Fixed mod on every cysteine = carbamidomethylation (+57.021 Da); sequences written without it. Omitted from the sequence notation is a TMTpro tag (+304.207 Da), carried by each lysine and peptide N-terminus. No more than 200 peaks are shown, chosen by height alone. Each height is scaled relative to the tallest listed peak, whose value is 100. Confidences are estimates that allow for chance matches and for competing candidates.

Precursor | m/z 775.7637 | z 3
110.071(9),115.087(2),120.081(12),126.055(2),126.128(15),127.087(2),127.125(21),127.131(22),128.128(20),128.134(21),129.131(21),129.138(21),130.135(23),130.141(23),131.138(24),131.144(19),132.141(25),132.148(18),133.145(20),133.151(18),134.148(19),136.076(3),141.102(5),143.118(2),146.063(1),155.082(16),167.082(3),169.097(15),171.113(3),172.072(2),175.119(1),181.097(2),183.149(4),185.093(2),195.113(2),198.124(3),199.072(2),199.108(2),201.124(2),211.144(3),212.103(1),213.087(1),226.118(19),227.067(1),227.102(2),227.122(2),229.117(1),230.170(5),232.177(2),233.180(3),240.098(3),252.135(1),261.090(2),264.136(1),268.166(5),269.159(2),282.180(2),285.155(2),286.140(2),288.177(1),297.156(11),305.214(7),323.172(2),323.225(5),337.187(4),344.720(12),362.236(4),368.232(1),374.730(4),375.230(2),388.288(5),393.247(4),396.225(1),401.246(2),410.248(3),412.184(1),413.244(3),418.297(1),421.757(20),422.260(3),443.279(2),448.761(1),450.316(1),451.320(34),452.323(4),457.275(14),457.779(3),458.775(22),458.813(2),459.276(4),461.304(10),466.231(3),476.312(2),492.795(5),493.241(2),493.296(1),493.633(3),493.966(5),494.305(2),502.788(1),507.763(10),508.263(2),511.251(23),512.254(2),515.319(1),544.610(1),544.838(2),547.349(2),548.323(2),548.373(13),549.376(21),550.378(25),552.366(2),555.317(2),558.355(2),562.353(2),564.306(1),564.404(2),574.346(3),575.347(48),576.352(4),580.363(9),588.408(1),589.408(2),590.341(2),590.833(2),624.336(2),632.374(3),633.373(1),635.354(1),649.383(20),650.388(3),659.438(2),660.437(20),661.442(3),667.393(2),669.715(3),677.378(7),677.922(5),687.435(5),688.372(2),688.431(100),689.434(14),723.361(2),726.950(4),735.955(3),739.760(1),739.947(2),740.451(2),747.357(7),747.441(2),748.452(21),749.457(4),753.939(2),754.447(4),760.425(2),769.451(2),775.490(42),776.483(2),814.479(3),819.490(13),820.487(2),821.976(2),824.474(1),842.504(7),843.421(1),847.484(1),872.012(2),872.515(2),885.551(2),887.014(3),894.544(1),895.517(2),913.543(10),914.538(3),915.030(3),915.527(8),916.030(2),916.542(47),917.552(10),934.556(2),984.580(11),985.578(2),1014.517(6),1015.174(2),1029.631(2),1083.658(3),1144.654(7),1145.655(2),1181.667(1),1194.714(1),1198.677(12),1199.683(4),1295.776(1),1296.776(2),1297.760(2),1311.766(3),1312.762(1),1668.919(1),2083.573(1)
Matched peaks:
451.320: y1 +K
580.363: y2 +E
747.357: y3 +S[+79.9663]
1014.517: y6 +PAV
507.763: y6++
564.306: y7++ +L
362.236: b1 +G
461.304: b2 +V
575.347: b3 +N
688.431: b4 +L
842.504: b6 +PG
913.543: b7 +A
984.580: b8 +A
1083.658: b9 +V
1198.677: b10 +D
1311.766: b11 +L
562.353: y2-H2O
649.383: y3-H3PO4
748.452: y4-H3PO4
374.730: y4-H3PO4++
819.490: y5-H3PO4
410.248: y5-H3PO4++
916.542: y6-H3PO4
458.775: y6-H3PO4++
1029.631: y7-H3PO4
515.319: y7-H3PO4++
1144.654: y8-H3PO4
547.349: a3
660.437: a4
885.551: a7
127.087: int. PG-CO
141.102: int. PA-CO
143.118: int. AV-CO
155.082: int. PG
169.097: int. PA
171.113: int. AV
183.149: int. LP-CO
201.124: int. DL-CO
211.144: int. LP
226.118: int. PGA
229.117: int. DL
268.166: int. LPG
282.180: int. LPA
286.140: int. AVD
297.156: int. PGAA
396.225: int. PGAAV
511.251: int. PGAAVD
305.214: whole tag
126.128: reporter ion
127.125: reporter ion
127.131: reporter ion
128.128: reporter ion
128.134: reporter ion
129.131: reporter ion
129.138: reporter ion
130.135: reporter ion
130.141: reporter ion
131.138: reporter ion
131.144: reporter ion
132.141: reporter ion
132.148: reporter ion
133.145: reporter ion
133.151: reporter ion
134.148: reporter ion
227.122: int. PGA isotope
375.230: y4-H3PO4++ isotope
452.323: y1 isotope
459.276: y6-H3PO4++ isotope
508.263: y6++ isotope
512.254: int. PGAAVD isotope
576.352: b3 isotope
650.388: y3-H3PO4 isotope
661.442: a4 isotope
689.434: b4 isotope
749.457: y4-H3PO4 isotope
820.487: y5-H3PO4 isotope
917.552: y6-H3PO4 isotope
985.578: b8 isotope
1145.655: y8-H3PO4 isotope
1199.683: b10 isotope
1312.762: b11 isotope
Peptide call: GVNLPGAAVDLPAVS[+79.9663]EK
Est. probability: 0.99
Elemental formula: C88[13C]14H172N21[15N]4O33P
Theoretical neutral mass: 2324.2638 Da
Bonds covered: 13 of 16
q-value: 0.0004
Protein match: Pyruvate kinase PKM (PKM, P14618)
Taxon: Homo sapiens
Precursor neutral mass: 2324.269 Da
Order taken from the database: P5-G6, P12-V14

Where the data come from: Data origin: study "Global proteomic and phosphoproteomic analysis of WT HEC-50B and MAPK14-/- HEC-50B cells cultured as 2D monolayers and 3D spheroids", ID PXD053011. Source species: Homo sapiens. The sample: strain: HEC-50B; material: cells; time: 12 days culture; extract: phosphopeptides (Fe-NTA enrichment); mixed conditions: wild type and MAPK14 knockout, 2D monolayer and 3D spheroid; fraction: 2. The proteins underwent trypsin digestion. Measured on Orbitrap Exploris 480 (HCD).